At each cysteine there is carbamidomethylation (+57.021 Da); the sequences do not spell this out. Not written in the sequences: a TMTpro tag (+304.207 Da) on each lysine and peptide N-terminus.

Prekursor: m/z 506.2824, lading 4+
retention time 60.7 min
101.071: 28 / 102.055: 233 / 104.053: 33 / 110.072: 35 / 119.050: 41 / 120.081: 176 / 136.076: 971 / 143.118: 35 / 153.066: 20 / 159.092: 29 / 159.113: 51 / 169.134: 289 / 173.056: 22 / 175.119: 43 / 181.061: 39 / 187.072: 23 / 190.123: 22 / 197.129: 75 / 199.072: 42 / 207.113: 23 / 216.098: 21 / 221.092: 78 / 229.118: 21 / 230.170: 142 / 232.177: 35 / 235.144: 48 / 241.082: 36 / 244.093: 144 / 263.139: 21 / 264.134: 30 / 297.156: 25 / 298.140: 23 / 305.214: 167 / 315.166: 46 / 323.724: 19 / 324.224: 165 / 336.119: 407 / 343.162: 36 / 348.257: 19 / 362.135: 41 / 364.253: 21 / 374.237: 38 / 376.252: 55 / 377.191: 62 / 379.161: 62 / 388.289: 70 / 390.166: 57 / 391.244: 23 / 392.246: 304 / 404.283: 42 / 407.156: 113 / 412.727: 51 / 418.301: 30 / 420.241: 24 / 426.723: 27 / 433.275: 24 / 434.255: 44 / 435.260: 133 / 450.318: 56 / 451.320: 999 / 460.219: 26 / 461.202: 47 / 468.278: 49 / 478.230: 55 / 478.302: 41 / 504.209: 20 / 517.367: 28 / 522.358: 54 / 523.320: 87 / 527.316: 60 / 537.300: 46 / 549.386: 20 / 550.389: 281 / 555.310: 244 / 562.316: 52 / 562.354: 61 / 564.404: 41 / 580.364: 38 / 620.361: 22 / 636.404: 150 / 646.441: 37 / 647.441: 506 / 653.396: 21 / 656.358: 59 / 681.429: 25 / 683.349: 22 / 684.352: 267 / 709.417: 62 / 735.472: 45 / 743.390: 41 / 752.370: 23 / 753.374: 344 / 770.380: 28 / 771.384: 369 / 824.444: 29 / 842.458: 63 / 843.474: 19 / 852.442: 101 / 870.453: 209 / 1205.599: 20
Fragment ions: y1 at 451.320, imm. Y at 136.076, y3 at 647.441, YGD internal at 336.119, b4 at 771.384, b4-H2O at 753.374, b1 at 392.246, VP-CO internal at 169.134, y2 at 550.389, b3 at 684.352, b2 at 555.310, imm. E at 102.055, b5 at 870.453, intact tag at 305.214, y3(2+) at 324.224, GDA internal at 244.093, YGDA internal at 407.156, b5-H2O at 852.442, YG internal at 221.092, VP internal at 197.129, a5 at 842.458, a2 at 527.316, a3 at 656.358, VY-CO internal at 235.144, b2-H2O at 537.300, a4 at 743.390, GDAV internal at 343.162, DA internal at 187.072, GD internal at 173.056, a1 at 364.253, VY internal at 263.139
Putative peptide: SYESVYGDAVPVK, 99%
Mods: only the fixed ones
Precursor error: +1.9 ppm
Intensity explained: 69%
Organism: Arabidopsis thaliana
Observed mass: 2021.100 Da

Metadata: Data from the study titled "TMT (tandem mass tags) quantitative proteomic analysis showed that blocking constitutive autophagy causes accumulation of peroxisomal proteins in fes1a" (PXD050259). Sample from Arabidopsis thaliana. Recorded for this sample: material: seedlings; medium: MS solid medium. The protein sample was treated with trypsin for digestion. Mass spectrometer Q Exactive HF, fragmentation HCD.